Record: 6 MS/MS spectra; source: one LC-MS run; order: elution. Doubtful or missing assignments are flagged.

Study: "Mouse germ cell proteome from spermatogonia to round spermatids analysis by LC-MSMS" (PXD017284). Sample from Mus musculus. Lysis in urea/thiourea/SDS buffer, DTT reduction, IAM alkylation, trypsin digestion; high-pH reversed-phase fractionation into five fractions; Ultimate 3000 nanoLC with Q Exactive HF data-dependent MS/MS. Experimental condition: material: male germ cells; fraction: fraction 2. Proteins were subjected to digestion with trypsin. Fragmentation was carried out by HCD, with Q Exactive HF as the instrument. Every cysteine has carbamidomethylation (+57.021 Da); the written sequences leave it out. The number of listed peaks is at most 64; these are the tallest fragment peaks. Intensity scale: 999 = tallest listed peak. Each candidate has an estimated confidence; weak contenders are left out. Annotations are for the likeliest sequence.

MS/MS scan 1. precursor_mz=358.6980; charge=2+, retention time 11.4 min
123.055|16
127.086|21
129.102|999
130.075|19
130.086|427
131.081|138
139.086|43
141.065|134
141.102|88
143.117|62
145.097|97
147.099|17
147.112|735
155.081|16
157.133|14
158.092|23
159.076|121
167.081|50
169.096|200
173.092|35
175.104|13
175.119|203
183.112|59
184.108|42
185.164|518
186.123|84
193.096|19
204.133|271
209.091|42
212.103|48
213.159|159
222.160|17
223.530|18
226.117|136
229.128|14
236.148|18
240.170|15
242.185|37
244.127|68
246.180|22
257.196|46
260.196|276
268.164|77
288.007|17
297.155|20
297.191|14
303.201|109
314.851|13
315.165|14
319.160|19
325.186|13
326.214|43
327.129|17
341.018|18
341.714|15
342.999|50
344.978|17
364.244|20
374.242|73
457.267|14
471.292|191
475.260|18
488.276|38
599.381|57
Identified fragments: -
Proposed sequence: none found
Neutral mass: 715.381 Da

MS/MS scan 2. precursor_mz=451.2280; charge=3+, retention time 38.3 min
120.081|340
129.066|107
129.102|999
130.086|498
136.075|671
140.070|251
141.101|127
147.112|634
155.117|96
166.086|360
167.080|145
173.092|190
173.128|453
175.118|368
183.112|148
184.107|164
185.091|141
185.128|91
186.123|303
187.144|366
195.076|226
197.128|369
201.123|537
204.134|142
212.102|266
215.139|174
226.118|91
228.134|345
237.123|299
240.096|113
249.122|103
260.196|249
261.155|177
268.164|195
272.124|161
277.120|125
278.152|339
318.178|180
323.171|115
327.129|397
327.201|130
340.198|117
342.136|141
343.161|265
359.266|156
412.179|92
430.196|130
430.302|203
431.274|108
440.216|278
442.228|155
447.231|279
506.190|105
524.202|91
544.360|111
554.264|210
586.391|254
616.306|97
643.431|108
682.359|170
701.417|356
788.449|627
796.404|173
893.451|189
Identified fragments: -
Proposed sequence: no peptide assigned
Neutral mass: 1350.662 Da

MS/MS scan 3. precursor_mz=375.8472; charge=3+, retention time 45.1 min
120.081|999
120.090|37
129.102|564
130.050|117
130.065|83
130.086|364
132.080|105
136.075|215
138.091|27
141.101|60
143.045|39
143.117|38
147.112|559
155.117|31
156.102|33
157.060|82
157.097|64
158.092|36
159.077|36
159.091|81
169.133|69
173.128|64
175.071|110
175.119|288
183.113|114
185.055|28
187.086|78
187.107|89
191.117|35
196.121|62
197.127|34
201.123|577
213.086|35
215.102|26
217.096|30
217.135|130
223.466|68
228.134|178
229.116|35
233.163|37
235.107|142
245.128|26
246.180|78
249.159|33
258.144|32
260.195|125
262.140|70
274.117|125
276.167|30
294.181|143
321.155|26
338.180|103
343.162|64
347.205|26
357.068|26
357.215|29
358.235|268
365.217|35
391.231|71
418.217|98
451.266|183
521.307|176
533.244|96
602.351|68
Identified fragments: -
Proposed sequence: unidentified
Neutral mass: 1124.520 Da

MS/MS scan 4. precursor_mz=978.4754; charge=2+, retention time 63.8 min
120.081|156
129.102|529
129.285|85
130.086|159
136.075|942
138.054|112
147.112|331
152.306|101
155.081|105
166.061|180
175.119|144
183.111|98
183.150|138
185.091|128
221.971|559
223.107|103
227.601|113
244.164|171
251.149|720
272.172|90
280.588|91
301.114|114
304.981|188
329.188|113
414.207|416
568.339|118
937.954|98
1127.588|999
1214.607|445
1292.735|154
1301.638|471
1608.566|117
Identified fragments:
m/z 175.119: y1
m/z 272.172: y2
m/z 329.188: y3
m/z 1127.588: y11
m/z 1214.607: y12
m/z 1301.638: y13
m/z 301.114: b3
m/z 120.081: immonium F
Proposed sequence: GQDSGPLSSPGPFLASEGPR [85%]
Protein: Phosphatidylinositol N-acetylglucosaminyltransferase subunit P (Pigp, B8JK66); Neutral mass: 1954.936 Da; Order not fixed by the main ion series: G1-D3, S4-L7, P10-E17

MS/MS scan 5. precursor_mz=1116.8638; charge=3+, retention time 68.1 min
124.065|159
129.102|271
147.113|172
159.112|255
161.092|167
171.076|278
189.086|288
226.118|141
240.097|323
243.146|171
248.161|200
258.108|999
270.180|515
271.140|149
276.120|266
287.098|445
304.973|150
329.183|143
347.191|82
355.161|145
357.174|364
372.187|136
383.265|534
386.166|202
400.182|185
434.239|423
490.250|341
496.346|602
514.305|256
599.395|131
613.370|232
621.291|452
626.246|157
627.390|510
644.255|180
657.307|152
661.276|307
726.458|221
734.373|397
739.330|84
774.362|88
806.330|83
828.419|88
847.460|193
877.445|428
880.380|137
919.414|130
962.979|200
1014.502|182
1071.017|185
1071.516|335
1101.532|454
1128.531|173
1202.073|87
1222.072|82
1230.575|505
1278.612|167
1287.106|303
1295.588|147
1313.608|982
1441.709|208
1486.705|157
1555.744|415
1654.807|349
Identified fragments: -
Proposed sequence: no peptide assigned
Neutral mass: 3347.570 Da

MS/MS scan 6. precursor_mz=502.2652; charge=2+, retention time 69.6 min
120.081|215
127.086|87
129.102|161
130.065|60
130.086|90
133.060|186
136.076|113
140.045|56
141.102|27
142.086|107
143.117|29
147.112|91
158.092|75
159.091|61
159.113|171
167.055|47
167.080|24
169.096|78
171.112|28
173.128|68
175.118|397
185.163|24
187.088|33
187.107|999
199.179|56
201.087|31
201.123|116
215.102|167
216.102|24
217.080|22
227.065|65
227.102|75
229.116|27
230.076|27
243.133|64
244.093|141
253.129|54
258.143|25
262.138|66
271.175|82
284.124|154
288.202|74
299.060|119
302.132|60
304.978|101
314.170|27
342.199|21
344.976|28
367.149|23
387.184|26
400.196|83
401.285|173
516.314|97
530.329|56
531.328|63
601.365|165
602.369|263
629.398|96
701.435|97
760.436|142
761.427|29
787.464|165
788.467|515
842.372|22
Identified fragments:
m/z 175.118: y1
m/z 288.202: y2
m/z 401.285: y3
m/z 516.314: y4
m/z 629.398: y5
m/z 760.436: y6
m/z 244.093: b2
m/z 158.092: y1-NH3
m/z 271.175: y2-NH3
m/z 227.065: b2-NH3
Proposed sequence: DQMLDLLR [60%]; or DQMIDLLR [35%]
Neutral mass: 1002.516 Da